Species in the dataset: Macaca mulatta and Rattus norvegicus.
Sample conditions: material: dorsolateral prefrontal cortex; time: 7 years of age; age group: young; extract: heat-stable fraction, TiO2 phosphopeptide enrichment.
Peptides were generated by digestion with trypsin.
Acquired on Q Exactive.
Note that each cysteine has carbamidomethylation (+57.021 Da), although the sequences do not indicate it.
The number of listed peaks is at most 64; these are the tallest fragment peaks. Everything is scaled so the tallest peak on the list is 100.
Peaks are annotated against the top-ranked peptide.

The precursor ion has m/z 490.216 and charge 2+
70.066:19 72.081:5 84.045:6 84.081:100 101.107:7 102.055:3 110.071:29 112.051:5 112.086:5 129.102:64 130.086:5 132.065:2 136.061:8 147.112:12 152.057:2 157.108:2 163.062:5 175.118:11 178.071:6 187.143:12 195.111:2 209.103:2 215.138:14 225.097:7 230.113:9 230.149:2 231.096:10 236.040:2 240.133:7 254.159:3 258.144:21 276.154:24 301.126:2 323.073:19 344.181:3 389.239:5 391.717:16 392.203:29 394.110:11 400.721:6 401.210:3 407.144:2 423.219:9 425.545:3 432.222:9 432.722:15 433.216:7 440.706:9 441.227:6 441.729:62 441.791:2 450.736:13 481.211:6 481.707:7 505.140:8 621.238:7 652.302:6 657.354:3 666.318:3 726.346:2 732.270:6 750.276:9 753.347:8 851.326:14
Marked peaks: y_2 = 323.073, y_3 = 394.110, y_5 = 621.238, y_6 = 750.276, y_7 = 851.326, b_2 = 230.149, b_6 = 657.354, y_2-H3PO4 = 225.097, y_4-NH3 = 505.140, y_6-H3PO4 = 652.302, y_6-H2O = 732.270, y_7-H3PO4 = 753.347, a_1 = 101.107, precursor-H3PO4++ = 441.227, precursor-H2O++ = 481.211, Imm-V = 72.081, Imm-E-H2O = 84.045, Imm-K-NH3 = 84.081, Imm-E = 102.055, Imm-H = 110.071
Leading candidate: KTEVQAHS[Phospho] - 99%
Mods: phosphorylation on S8; Elemental formula: C37H63N12O17P; Calculated monoisotopic mass: 978.4172 Da; Backbone bonds with an ion: 5 of 7